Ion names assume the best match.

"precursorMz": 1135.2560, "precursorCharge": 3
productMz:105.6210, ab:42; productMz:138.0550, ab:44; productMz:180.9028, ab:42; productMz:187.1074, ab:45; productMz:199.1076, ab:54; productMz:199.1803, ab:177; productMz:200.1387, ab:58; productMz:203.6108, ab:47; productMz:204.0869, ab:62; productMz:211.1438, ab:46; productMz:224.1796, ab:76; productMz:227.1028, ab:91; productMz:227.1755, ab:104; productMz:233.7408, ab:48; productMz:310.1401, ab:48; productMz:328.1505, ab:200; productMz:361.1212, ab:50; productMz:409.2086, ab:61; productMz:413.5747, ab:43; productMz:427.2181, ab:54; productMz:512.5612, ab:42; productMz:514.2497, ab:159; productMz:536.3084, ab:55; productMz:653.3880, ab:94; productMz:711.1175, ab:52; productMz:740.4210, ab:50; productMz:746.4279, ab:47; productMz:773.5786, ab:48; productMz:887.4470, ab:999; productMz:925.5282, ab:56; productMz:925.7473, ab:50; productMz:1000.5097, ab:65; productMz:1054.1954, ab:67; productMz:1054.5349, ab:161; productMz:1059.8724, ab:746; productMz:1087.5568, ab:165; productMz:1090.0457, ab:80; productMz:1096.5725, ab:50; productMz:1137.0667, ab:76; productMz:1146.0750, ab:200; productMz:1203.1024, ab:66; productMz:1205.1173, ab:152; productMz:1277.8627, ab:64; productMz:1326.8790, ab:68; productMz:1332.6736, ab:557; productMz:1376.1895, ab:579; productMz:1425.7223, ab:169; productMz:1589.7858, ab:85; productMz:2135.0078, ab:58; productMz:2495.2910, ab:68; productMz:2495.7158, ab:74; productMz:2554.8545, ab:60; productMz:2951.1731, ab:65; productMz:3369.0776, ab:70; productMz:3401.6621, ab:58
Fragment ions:
887.4470	y9
1059.8724	y30+++
1376.1895	y26++
1332.6736	y25++
328.1505	internal PET
199.1803	a2
1425.7223	y27++
1087.5568	y11
514.2497	internal PETVS
1205.1173	y22++
227.1755	b2
653.3880	b6
227.1028	internal PE
536.3084	b5-H2O
199.1076	internal PE-CO
427.2181	internal PETV
740.4210	b7
310.1401	internal PET-H2O
211.1438	internal LP
187.1074	internal VS
Interpretation: LLPETVSPSAPSWREPEVLDLSLPPESAATSK [possible, 60%]

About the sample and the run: Biological source: Homo sapiens. Sample conditions: material: cells; strain: 143B.TK- and its rho0 derivative (mixed); method: SILAC labelling, Q Exactive; silac mix: rho0 cells versus parental 143B.TK- cells. Proteolysis: trypsin. Method used for fragmentation: HCD.